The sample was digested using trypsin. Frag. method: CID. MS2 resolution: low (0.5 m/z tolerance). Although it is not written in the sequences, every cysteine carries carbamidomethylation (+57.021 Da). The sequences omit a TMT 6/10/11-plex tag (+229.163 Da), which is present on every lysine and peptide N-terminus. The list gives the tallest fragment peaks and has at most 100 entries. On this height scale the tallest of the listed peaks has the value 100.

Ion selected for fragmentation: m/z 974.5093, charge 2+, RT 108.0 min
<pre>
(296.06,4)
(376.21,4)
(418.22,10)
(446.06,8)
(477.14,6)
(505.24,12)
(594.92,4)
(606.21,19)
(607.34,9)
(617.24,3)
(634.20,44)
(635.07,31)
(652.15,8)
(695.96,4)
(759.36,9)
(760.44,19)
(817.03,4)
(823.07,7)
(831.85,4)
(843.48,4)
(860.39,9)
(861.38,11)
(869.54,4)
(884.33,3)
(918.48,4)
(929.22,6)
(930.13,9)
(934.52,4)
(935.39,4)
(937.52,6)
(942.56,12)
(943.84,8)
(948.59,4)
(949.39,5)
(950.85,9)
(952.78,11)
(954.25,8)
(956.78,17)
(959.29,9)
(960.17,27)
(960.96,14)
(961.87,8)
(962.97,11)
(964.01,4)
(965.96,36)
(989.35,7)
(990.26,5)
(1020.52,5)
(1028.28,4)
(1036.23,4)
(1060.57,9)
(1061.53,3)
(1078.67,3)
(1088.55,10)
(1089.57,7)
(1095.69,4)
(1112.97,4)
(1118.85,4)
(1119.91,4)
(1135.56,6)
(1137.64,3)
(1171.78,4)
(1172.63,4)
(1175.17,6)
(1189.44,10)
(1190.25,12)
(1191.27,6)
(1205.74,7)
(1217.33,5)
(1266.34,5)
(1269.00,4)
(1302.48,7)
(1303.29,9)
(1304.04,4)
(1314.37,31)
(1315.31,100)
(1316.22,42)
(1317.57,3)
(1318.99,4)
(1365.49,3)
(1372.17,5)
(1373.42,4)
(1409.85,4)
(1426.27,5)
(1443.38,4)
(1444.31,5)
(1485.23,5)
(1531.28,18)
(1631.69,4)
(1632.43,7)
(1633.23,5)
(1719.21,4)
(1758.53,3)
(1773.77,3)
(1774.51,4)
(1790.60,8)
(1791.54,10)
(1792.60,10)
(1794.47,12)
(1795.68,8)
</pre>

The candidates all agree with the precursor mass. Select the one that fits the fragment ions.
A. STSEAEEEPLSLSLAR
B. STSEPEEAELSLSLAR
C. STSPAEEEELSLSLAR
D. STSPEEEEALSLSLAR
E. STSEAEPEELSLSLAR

B, sequence STSEPEEAELSLSLAR. The matched b and y ions number 12 for A, 17 for B, 10 for C, 15 for D and 12 for E.

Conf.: 99%
Annotated peaks:
b2: 418.22
y4: 446.06
a3: 477.14
b3: 505.24
a4: 606.21
b4: 634.20
y7: 759.36
b6: 860.39
y9: 959.29
b7: 989.35
b7 isotope: 990.26
b8: 1060.57
b8 isotope: 1061.53
y10: 1088.55
y10 isotope: 1089.57
b9: 1189.44
b10: 1302.48
y15: 1631.69
b15: 1773.77